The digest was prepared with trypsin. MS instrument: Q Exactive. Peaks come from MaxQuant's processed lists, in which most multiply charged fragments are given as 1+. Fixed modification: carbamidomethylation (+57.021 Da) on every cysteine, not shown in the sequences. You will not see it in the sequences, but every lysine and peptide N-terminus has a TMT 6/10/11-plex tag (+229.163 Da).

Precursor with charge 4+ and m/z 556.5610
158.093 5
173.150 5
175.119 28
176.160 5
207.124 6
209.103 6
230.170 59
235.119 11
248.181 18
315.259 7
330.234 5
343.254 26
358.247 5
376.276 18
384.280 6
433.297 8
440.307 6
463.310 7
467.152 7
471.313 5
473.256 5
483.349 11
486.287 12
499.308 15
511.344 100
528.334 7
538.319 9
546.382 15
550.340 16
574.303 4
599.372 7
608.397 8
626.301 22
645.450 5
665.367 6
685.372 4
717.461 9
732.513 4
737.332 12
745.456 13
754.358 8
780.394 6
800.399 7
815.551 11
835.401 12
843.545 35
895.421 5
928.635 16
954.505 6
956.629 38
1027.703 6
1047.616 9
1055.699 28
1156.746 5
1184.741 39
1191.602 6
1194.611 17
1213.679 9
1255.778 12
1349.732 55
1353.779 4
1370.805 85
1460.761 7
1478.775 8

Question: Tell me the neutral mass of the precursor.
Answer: The neutral mass is 2222.215 Da, from (m/z − 1.00728) × 4.

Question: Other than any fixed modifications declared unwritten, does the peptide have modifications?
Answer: Negative.

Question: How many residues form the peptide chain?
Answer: Length: 15 residues.

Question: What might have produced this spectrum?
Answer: KQQLVEADVQAHQDR
Probability correct: 0.99

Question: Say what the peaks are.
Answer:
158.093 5 y1-NH3
173.150 5 none
175.119 28 y1
176.160 5 none
207.124 6 none
209.103 6 none
230.170 59 whole tag
235.119 11 none
248.181 18 none
315.259 7 none
330.234 5 none
343.254 26 none
358.247 5 b2^2
376.276 18 none
384.280 6 none
433.297 8 none
440.307 6 none
463.310 7 none
467.152 7 none
471.313 5 none
473.256 5 none
483.349 11 none
486.287 12 none
499.308 15 none
511.344 100 none
528.334 7 none
538.319 9 none
546.382 15 none
550.340 16 none
574.303 4 none
599.372 7 none
608.397 8 none
626.301 22 y5
645.450 5 none
665.367 6 none
685.372 4 none
717.461 9 none
732.513 4 none
737.332 12 y6-NH3
745.456 13 none
754.358 8 y6
780.394 6 none
800.399 7 none
815.551 11 a3
835.401 12 none
843.545 35 b3
895.421 5 none
928.635 16 a4
954.505 6 none
956.629 38 b4
1027.703 6 a5
1047.616 9 none
1055.699 28 b5
1156.746 5 a6
1184.741 39 b6
1191.602 6 none
1194.611 17 none
1213.679 9 none
1255.778 12 b7
1349.732 55 none
1353.779 4 b8-NH3
1370.805 85 b8
1460.761 7 none
1478.775 8 none